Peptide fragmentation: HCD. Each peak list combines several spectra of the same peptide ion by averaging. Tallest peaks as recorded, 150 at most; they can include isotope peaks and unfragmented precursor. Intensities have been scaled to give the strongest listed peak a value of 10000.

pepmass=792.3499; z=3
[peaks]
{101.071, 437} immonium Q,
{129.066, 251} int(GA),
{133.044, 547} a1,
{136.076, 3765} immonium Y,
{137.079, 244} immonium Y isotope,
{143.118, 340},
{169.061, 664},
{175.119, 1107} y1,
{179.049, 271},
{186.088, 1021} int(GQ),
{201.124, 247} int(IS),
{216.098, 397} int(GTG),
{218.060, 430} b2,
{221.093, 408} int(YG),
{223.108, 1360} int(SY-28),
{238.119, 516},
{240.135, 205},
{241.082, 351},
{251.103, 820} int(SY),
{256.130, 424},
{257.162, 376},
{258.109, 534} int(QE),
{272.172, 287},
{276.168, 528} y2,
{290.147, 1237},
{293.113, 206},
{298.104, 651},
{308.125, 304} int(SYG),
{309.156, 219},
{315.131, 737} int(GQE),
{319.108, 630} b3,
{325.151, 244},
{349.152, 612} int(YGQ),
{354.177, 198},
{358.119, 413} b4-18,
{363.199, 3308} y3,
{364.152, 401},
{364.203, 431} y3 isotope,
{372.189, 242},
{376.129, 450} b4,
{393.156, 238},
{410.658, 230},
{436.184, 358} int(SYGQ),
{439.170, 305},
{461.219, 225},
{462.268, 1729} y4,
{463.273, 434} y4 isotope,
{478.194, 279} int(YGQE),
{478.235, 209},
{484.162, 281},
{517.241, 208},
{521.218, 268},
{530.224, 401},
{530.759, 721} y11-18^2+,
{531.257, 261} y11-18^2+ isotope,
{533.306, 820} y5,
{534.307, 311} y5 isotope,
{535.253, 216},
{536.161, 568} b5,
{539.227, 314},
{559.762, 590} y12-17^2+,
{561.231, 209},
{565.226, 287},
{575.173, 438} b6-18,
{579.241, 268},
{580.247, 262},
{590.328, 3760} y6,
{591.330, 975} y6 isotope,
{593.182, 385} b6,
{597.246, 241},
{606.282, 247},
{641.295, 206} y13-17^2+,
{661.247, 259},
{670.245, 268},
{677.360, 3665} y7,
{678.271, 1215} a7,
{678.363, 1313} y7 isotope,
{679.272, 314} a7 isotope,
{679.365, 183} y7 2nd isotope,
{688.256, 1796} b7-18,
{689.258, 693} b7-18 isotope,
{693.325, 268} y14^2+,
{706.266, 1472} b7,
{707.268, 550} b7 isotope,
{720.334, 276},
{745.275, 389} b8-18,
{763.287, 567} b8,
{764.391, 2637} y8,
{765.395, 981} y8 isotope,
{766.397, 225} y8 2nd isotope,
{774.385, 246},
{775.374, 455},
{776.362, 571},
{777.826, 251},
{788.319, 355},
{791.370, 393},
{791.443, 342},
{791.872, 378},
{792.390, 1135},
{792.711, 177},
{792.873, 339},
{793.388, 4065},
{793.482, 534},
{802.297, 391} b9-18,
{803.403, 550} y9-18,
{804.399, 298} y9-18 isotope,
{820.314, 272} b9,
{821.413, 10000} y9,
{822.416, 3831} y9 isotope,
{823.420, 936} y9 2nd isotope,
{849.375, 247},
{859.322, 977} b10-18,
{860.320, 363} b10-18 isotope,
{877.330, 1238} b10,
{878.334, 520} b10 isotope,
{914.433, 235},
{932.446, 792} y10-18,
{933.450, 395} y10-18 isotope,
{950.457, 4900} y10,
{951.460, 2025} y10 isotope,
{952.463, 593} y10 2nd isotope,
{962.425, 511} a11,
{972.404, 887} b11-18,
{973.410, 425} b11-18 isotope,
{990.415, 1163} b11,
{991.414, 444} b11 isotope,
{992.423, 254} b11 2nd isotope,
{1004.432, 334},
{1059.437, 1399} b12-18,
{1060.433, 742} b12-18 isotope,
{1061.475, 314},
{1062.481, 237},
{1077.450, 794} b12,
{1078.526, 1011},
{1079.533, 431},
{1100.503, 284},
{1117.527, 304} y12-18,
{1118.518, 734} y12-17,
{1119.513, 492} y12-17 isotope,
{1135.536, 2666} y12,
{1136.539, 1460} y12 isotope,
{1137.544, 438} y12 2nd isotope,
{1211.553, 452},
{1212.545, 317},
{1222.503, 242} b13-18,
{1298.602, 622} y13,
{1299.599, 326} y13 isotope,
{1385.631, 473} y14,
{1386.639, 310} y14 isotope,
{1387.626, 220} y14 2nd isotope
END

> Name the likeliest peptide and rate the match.
C[Carbamidomethyl]GTGC[Carbamidomethyl]GIGGGISYGQEGSSGAVSTR
P(correct): 99%
Lower-ranked matches: none close

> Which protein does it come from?
Keratin-associated protein 1-5 (KRTAP1-5, Q9BYS1), residues 91 to 115.

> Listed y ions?
y1, y2, y3, y4, y5, y6, y7, y8, y9, y10, y12, y13 and y14.

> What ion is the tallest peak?
The ion y9 gives the peak at m/z 821.413; it corresponds to the last 9 residues (GSSGAVSTR), charge 1+.